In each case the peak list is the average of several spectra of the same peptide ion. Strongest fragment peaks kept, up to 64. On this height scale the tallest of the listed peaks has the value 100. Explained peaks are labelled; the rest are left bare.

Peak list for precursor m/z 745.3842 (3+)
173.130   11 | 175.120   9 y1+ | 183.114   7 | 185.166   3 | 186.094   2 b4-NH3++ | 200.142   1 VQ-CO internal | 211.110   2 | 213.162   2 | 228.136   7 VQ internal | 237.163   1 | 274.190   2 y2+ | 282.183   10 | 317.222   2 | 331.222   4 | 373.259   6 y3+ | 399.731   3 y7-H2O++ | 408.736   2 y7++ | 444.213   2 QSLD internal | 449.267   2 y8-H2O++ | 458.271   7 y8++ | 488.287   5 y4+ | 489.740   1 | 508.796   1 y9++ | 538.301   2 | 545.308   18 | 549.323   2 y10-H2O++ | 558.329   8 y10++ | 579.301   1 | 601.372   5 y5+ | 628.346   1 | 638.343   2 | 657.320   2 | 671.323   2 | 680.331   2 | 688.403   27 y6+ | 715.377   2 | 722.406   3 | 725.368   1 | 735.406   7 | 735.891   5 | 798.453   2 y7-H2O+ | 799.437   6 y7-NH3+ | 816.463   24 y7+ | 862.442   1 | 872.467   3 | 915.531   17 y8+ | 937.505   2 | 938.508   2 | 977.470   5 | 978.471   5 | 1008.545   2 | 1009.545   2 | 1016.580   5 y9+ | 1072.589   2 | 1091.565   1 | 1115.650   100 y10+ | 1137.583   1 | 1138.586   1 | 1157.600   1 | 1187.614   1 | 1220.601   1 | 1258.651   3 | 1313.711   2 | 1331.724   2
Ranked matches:
1. KMAGQM(+15.99)GNERVTVQSLDVVR [0.55]
2. KM(+15.99)AGQMGNERVTVQSLDVVR [0.40]
Protein: Large ribosomal subunit protein uL3 (rplC, P60438)
Location: 160-179
Protein's organism: Escherichia coli

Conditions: Source species: Escherichia coli. Frag. method: HCD.